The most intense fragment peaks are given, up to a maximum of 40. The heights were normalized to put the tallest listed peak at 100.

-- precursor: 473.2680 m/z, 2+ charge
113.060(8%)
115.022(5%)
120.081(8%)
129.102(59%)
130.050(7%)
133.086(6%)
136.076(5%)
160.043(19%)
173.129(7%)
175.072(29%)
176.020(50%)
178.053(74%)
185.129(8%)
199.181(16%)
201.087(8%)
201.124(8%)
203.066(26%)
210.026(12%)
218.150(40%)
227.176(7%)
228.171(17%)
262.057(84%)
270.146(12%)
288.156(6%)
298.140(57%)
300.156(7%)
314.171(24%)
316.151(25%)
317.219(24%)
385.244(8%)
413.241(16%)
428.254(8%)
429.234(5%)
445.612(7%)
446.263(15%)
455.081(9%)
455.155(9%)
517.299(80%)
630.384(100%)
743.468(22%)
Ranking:
1) DSIIAEVKA 99%
Mods: none; Molecular formula: C41H72N10O15; Calculated mass: 944.5179 Da; Precursor error: +3.8 ppm; Explained intensity: 59%; Bond coverage: 6 of 8; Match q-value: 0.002; Observed mass: 944.521 Da
Fragment assignments: y6 630.38 | y5 517.30 | b3-18 298.14 | y2 218.15 | a2 175.07 | b2 203.07 | b3 316.15 | y3 317.22 | int(IAE) 314.17 | y7 743.47 | int(VK) 228.17 | int(IAEV) 413.24 | int(II-28) 199.18 | y4 446.26 | int(AE) 201.09 | y2-17 201.12 | y4-18 428.25 | int(SIIA) 385.24 | int(IA) 185.13 | int(AEV) 300.16 | int(II) 227.18 | a3 288.16 | b4 429.23

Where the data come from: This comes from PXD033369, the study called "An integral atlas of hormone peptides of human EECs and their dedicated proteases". Sample origin: Homo sapiens. Take into account that no protease digestion was applied to these peptides. Spectrometer: Orbitrap Exploris 480.